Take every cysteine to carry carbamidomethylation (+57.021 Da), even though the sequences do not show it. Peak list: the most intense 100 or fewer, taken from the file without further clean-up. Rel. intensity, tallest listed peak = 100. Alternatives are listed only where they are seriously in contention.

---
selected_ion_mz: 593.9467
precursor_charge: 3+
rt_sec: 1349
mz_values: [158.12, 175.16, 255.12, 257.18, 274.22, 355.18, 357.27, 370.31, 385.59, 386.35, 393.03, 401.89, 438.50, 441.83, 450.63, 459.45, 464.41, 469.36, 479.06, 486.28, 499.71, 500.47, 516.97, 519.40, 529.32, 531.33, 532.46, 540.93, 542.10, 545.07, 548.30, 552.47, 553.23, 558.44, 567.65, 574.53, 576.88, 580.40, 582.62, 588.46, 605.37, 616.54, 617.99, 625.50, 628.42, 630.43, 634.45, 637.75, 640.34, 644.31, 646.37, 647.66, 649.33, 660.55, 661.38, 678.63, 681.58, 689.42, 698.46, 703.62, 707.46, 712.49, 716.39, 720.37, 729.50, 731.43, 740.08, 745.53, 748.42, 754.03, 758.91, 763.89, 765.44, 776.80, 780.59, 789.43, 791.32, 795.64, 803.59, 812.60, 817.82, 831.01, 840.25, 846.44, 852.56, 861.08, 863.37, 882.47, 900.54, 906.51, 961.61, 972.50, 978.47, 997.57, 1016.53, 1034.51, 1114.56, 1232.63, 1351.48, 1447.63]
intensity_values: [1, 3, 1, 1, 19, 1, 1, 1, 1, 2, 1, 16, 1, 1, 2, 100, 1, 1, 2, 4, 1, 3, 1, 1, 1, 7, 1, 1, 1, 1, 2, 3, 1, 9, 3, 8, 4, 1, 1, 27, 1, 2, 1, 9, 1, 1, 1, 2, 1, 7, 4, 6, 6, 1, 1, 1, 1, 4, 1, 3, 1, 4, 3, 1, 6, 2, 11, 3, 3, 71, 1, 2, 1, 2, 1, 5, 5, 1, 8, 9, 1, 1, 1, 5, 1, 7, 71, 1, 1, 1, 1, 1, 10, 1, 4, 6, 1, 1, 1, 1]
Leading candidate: RAEEYVDDRDAGEVR (very high)
Modified residues: none; Calculated mass: 1778.8184 Da; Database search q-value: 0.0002; Order taken from the database: A11-G12
Assigned peaks: 175.16 -> y1 | 274.22 -> y2 | 531.33 -> y5 | 646.37 -> y6 | 401.89 -> y7++ | 459.45 -> y8++ | 712.49 -> y12++ | 776.80 -> y13++ | 812.60 -> y14++ | 486.28 -> b4 | 649.33 -> b5 | 748.42 -> b6 | 863.37 -> b7 | 978.47 -> b8 | 567.65 -> b9++ | 625.50 -> b10++ | 689.42 -> b12++ | 754.03 -> b13++ | 846.44 -> b7-NH3 | 803.59 -> b14++ or y14-H2O++ | 532.46 -> y5 13C

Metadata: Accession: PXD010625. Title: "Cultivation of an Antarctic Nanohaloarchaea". The sample: run type: fraction series; organism: Candidatus Nanohaloarchaeum antarcticus with Halorubrum lacusprofundi (enrichment co-culture); material: cells (whole cell protein extract); extract: SDS-PAGE gel slice, in-gel trypsin digest; fraction: gel slice below 52 kDa. Digestion: trypsin. The instrument used was Orbitrap Fusion Lumos. Fragment masses are of low resolution, good to about 0.5 m/z.